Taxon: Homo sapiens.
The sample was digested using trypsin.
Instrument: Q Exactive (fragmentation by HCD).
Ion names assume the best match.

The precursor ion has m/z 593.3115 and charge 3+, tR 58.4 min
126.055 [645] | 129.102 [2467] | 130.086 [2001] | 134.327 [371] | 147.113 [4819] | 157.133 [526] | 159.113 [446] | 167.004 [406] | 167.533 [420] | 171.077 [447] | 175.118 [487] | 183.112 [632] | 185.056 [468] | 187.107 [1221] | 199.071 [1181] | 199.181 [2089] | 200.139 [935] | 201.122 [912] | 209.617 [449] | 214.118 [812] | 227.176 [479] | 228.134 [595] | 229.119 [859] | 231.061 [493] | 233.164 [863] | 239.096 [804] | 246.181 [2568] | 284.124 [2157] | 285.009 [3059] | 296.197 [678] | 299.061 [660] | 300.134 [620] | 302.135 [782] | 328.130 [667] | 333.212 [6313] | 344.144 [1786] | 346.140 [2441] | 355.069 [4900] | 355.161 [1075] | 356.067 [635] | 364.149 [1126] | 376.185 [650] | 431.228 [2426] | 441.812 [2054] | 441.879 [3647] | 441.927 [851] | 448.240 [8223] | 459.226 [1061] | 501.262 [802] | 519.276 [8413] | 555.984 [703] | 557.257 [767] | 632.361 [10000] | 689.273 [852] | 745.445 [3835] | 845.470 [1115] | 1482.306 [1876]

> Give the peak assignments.
632.361 [y6]; 519.276 [y5]; 448.240 [y4]; 333.212 [y3]; 147.113 [y1]; 745.445 [y7]; 246.181 [y2]; 129.102 [y1-18]; 346.140 [b3-18]; 284.124 [internal N(+0.98)SV-18]; 199.181 [internal LI-28]; 130.086 [y1-17]; 344.144 [internal LDD]; 187.107 [internal SV]; 199.071 [b2-18]; 364.149 [b3]; 459.226 [b4-18]; 200.139 [internal NL-28]; 201.122 [internal LD-28]; 229.119 [internal LD]; 689.273 [b6-18]; 214.118 [internal VN]; 501.262 [y5-18]; 302.135 [internal N(+0.98)SV]; 376.185 [internal FLD]; 228.134 [internal NL]; 231.061 [internal DD]; 227.176 [internal LI]; 159.113 [internal SV-28]

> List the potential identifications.
ESFLDDVNLILAN(+0.98)SVK
ID confidence: 99%

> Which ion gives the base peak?
m/z: 632.361 | Ion: y6 | Description: the last 6 residues (LANSVK), charge 1+

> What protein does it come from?
Transcription initiation factor TFIID subunit 1-like (TAF1L, Q8IZX4), residues 1585 to 1600; the same sequence is also encoded elsewhere (other genes: 1).